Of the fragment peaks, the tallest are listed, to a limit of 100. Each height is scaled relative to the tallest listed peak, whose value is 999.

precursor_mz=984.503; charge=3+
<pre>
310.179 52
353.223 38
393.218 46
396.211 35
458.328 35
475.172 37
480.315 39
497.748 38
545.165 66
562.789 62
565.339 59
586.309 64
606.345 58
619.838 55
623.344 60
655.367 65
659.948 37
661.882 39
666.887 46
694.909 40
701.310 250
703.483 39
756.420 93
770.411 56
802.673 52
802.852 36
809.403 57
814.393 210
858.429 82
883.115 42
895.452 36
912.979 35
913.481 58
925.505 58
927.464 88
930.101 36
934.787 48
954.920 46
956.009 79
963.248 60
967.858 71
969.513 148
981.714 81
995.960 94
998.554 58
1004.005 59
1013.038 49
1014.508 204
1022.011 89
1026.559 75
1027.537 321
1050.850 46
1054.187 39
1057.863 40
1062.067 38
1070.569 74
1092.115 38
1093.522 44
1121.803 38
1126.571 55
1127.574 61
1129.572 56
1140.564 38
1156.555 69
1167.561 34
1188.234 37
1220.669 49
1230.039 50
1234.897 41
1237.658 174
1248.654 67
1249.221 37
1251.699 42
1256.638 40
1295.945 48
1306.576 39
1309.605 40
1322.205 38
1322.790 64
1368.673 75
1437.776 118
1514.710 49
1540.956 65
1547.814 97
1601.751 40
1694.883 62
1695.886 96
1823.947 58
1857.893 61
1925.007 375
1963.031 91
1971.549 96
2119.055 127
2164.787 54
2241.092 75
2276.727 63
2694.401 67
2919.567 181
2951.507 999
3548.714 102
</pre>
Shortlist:
1) TDLKQGLN[+0.9840]GVPILSEEELSLLDEFYK: 95%
Formula: C133H211N29O46
Matched intensity: 47%
Bond coverage: 14 of 25
Organism: Homo sapiens
Interpreted peaks: y2+ = 310.179, b11++ = 562.789, b5+ = 586.309, b13-H2O++ = 666.887, y5+ = 701.310, b7+ = 756.420, y6+ = 814.393, b17++ = 912.979, b17++ iso1 = 913.481, y7+ = 927.464, b18++ = 969.513, b19-H2O++ = 1004.005, b19++ = 1013.038, y8+ = 1014.508, b10+ = 1027.537, y9+ = 1127.574, b12-NH3+ = 1220.669, b12+ = 1237.658, y10+ = 1256.638, y11-NH3+ = 1368.673, b14+ = 1437.776, y12+ = 1514.710, y13+ = 1601.751, b16+ = 1695.886, y16+ = 1925.007, precursor+ = 2951.507

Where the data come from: The origin of the sample is Homo sapiens. Conditions of this sample: material: esophageal biopsy. The protein sample was treated with trypsin for digestion. Instrument | timsTOF Pro 2.